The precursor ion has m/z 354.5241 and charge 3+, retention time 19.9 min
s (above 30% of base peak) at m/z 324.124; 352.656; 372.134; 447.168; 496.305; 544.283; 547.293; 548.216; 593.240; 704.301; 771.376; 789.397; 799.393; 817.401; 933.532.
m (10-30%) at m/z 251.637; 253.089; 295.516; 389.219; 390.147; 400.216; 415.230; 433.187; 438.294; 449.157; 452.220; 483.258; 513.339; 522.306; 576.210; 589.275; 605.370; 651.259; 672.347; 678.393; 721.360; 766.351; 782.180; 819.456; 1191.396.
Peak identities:
- b2, 253.089
- internal HGE, 324.124
- b6²⁺, 352.656
- b3-H2O, 372.134
- b3, 390.147
- b4, 447.168
- internal HGEK, 452.220
- a5, 548.216
- b5, 576.210
- b6, 704.301
Candidate sequences:
#1 DHHGEKLLL | near certain
Modifications: none | Calculated mass: 1060.5665 Da | Mass error: -15.1 ppm | Explained intensity: 33% | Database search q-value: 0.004 | Residues the ladder does not order: D1-H2

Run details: Derived from Homo sapiens. Digestion enzyme: none used. Which instrument? Bruker Daltonics timsTOF series.